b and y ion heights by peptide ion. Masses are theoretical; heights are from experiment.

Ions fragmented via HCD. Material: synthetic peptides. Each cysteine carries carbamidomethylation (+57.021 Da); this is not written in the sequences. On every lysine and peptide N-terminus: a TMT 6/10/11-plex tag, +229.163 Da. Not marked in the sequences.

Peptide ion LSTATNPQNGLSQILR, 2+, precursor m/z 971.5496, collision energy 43
	175.119=100 "y1"
	288.203=15 "y2"
	343.254=100 "b1"
	401.287=12 "y3"
	430.286=70 "b2"
	529.346=13 "y4"
	531.334=65 "b3"
	602.371=63 "b4"
	616.378=13 "y5"
	703.419=53 "b5"
	729.462=4 "y6"
	786.483=14 "y7"
	800.426=8 "y15^2+"
	817.462=90 "b6"
	900.526=21 "y8"
	1028.585=8 "y9"
	1042.573=6 "b8"
	1125.637=57 "y10"
	1213.637=4 "b10"
	1239.680=16 "y11"
	1340.728=15 "y12"
	1411.765=9 "y13"
	1512.813=8 "y14"
	1599.845=14 "y15"

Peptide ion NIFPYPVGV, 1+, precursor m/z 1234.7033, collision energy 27
	344.213=9 "b1"
	371.229=20 "y4"
	457.297=30 "b2"
	534.292=2 "y5"
	604.366=100 "b3"
	631.345=22 "y6"
	701.418=7 "b4"
	778.413=15 "y7"
	864.482=71 "b5"
	891.497=2 "y8"
	961.534=2 "b6"
	1060.603=26 "b7"
	1117.624=6 "b8"

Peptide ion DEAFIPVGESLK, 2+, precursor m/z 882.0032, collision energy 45
	345.197=51 "b1"
	376.276=34 "y1"
	474.240=80 "b2"
	489.360=10 "y2"
	545.277=100 "b3"
	576.392=13 "y3"
	692.345=61 "b4"
	705.434=3 "y4"
	762.456=11 "y5"
	805.429=11 "b5"
	861.524=3 "y6"
	958.577=14 "y7"

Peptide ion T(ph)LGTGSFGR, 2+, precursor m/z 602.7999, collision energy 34
	175.119=65 "y1"
	232.140=14 "y2"
	379.209=12 "y3"
	411.184=64 "b1"
	466.241=15 "y4"
	523.262=30 "y5"
	524.268=17 "b2"
	581.290=15 "b3"
	624.310=24 "y6"
	681.331=100 "y7"
	682.337=26 "b4"
	739.359=8 "b5"
	794.416=99 "y8"
	826.391=6 "b6"

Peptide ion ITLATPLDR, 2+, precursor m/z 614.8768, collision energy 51
	175.119=100 "y1"
	290.146=7 "y2"
	343.254=39 "b1"
	403.230=2 "y3"
	444.302=55 "b2"
	500.283=15 "y4"
	557.386=41 "b3"
	601.330=2 "y5"
	628.423=30 "b4"
	672.367=3 "y6"
	729.471=5 "b5"
	785.452=2 "y7"
	886.499=2 "y8"

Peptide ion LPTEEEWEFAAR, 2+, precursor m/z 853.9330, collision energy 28
	175.119=9 "y1"
	317.193=2 "y3"
	343.254=100 "b1"
	440.307=1 "b2"
	464.262=13 "y4"
	541.355=1 "b3"
	593.304=1 "y5"
	670.397=4 "b4"
	682.810=7 "y11^2+"
	779.383=9 "y6"
	799.440=5 "b5"
	908.426=5 "y7"
	928.482=9 "b6"
	1037.469=4 "y8"
	1114.562=2 "b7"
	1166.511=1 "y9"
	1243.604=7 "b8"
	1267.559=2 "y10"
	1364.612=56 "y11"
	1390.673=1 "b9"
	1461.710=1 "b10"
	1532.747=2 "b11"

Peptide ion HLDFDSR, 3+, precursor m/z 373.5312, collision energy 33
	175.119=12 "y1"
	184.118=21 "b1^2+"
	240.660=2 "b2^2+"
	262.151=98 "y2"
	298.174=32 "b3^2+"
	367.229=100 "b1"
	377.178=17 "y3"
	429.221=1 "b5^2+"
	480.313=5 "b2"
	524.246=17 "y4"
	595.340=11 "b3"
	639.273=17 "y5"
	752.357=2 "y6"

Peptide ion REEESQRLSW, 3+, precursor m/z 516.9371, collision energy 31
	193.639=9 "b1^2+"
	205.097=100 "y1"
	258.161=19 "b2^2+"
	292.129=68 "y2"
	322.682=42 "b3^2+"
	387.203=37 "b4^2+"
	430.719=21 "b5^2+"
	494.749=26 "b6^2+"
	561.314=16 "y4"
	672.857=60 "b9^2+"
	689.373=30 "y5"
	776.405=86 "y6"
	905.448=33 "y7"
	1034.490=33 "y8"

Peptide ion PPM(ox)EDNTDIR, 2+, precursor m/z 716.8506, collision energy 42
	175.119=24 "y1"
	288.203=100 "y2"
	327.223=2 "b1"
	403.230=2 "y3"
	571.311=1 "b3"
	618.321=9 "y5"
	733.348=2 "y6"
	862.390=1 "y7"

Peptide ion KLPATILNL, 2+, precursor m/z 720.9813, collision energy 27
	246.145=13 "y2"
	359.229=7 "y3"
	434.805=5 "b4^2+"
	472.313=1 "y4"
	485.328=15 "b5^2+"
	541.871=62 "b6^2+"
	587.428=4 "b1"
	598.413=100 "b7^2+"
	655.434=55 "b8^2+"
	700.512=5 "b2"
	741.451=2 "y7"
	868.602=1 "b4"
	969.650=2 "b5"
	1082.734=3 "b6"
	1195.818=3 "b7"